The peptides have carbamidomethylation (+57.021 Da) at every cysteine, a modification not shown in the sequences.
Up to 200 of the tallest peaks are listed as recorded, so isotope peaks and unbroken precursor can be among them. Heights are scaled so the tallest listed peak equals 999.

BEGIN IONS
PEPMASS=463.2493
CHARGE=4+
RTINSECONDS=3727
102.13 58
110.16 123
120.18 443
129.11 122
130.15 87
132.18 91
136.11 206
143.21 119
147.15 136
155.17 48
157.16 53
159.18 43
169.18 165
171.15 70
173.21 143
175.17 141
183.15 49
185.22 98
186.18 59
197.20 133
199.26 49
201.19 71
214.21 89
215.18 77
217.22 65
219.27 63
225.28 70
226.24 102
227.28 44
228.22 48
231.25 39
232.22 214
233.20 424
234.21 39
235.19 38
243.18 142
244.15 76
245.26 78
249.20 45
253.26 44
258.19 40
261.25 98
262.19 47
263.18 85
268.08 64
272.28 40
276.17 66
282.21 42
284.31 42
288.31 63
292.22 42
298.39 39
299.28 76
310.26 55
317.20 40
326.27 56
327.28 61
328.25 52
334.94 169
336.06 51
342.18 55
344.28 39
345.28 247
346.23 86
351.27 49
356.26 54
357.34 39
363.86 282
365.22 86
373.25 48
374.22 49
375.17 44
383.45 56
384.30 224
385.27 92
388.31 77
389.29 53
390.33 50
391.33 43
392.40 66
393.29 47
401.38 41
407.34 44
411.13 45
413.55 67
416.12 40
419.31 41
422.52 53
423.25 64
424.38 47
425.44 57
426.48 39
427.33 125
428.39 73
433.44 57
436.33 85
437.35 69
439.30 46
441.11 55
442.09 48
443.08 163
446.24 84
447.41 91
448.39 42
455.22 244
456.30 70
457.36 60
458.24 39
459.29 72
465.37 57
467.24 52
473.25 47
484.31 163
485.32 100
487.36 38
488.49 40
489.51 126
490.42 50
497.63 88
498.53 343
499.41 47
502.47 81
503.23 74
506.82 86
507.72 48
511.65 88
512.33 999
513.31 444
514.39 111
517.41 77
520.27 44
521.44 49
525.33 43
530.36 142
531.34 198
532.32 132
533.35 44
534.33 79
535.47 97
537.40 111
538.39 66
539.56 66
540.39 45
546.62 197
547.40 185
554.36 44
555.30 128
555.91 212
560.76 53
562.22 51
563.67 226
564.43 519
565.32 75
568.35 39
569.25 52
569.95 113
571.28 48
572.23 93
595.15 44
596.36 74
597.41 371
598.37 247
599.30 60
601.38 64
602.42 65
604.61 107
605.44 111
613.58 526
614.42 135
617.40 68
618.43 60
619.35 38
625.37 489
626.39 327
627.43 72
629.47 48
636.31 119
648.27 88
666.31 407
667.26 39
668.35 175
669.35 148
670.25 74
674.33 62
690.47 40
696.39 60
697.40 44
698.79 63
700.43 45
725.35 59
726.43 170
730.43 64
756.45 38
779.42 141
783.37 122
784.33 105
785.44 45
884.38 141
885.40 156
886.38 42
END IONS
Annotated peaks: 175.17 is y1, 232.22 is y2, 345.28 is y3, 531.34 is y4, 668.35 is y5, 783.37 is y6, 884.38 is y7, 506.82 is y8^2, 613.58 is y10^2, 214.21 is b2, 384.30 is b4, 455.22 is b5, 512.33 is b6, 625.37 is b7, 129.11 is a1, 427.33 is a5, 597.41 is a7, 110.16 is imm(H), 456.30 is b5+i, 513.31 is b6+i
Suggested sequence: RGLGAGLVNQTDHWIGR
Probability correct: 99%
Mods: none
Molecular formula: C80H128N28O23
Monoisotopic mass: 1848.9707 Da
Mass error: -1.4 ppm
Matched intensity: 25%
Bonds covered: 13 of 16
Protein: Uncharacterized protein (SPN3US_0031, G5DEC4)
Protein's organism: Salmonella phage
Neutral mass: 1848.968 Da

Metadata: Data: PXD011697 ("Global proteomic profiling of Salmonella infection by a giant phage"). This sample is of Salmonella phage SPN3US origin. Digested with trypsin. Run on Orbitrap Fusion Lumos. Fragment masses are of low resolution, good to about 0.5 m/z.